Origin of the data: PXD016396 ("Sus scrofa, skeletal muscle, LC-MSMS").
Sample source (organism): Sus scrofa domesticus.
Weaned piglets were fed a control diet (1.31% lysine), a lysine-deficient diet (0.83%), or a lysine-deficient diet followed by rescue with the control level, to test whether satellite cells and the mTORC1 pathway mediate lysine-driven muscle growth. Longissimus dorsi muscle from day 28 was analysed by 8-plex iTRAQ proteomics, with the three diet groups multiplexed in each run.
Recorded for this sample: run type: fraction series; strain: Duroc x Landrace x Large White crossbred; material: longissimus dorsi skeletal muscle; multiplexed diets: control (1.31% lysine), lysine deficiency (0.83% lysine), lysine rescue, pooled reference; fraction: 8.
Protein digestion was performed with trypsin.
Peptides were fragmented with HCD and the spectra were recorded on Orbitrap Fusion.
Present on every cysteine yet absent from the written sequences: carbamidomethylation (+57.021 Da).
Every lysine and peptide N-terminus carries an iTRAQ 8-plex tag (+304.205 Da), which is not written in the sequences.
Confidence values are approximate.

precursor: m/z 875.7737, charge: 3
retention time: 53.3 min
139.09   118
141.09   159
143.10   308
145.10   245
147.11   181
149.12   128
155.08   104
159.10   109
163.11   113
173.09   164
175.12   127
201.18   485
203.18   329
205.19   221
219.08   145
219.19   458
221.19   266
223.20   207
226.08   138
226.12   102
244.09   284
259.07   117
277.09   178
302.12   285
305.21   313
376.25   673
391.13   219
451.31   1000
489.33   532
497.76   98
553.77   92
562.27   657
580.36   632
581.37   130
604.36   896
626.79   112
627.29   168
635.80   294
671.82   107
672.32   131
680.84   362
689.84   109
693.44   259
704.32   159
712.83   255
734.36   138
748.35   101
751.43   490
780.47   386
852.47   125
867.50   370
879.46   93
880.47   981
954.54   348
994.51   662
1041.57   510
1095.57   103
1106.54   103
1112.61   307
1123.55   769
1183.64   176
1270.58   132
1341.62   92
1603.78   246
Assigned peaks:
451.31	y1+ +K
580.36	y2+ +E
693.44	y3+ +L
780.47	y4+ +S
867.50	y5+ +S
954.54	y6+ +S
1041.57	y7+ +S
1112.61	y8+ +A
1183.64	y9+ +A
376.25	b1+ +A
489.33	b2+ +L
604.36	b3+ +D
751.43	b4+ +F
880.47	b5+ +E
994.51	b6+ +N
1123.55	b7+ +E
1270.58	b8+ +M(+15.99)
1341.62	b9+ +A
1095.57	y8-NH3+
852.47	a5+
155.08	internal AT-H2O
173.09	internal AT
219.08	internal M(+15.99)A
226.08	internal EN-H2O
244.09	internal EN
259.07	internal EM(+15.99)-H2O
277.09	internal EM(+15.99)
391.13	internal NEM(+15.99)
Leading candidate: ALDFENEM(+15.99)ATAASSSSLEK - 99%
Mods: oxidation on M8
Error: -4.1 ppm
Bond coverage: 18 of 18
Observed mass: 2624.299 Da
Peptide ends: one end was not made by the enzyme
Order not shown by the fragments: none